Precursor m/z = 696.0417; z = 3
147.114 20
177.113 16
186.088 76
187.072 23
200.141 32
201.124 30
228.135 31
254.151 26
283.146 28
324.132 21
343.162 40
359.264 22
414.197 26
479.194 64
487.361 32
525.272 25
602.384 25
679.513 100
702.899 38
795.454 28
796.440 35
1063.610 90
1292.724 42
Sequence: EGYFANIDINSLFDKVIK
Reliability: 90%
Molecular formula: C97H148N22O29
Calculated monoisotopic mass: 2085.0783 Da
Bonds covered: 8 of 17
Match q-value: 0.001
Species: Dictyostelium discoideum
Ion assignments: 147.114 (y1), 187.072 (b2), 343.162 (int. NID), 359.264 (y3), 414.197 (int. ANID), 479.194 (b4-18), 487.361 (y4), 602.384 (y5), 702.899 (y12^2+), 795.454 (y14^2+), 1063.610 (y9)

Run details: Derived from Dictyostelium discoideum. Proteins were cut into peptides with trypsin. The measurements used Q Exactive as the mass spectrometer and HCD for fragmentation.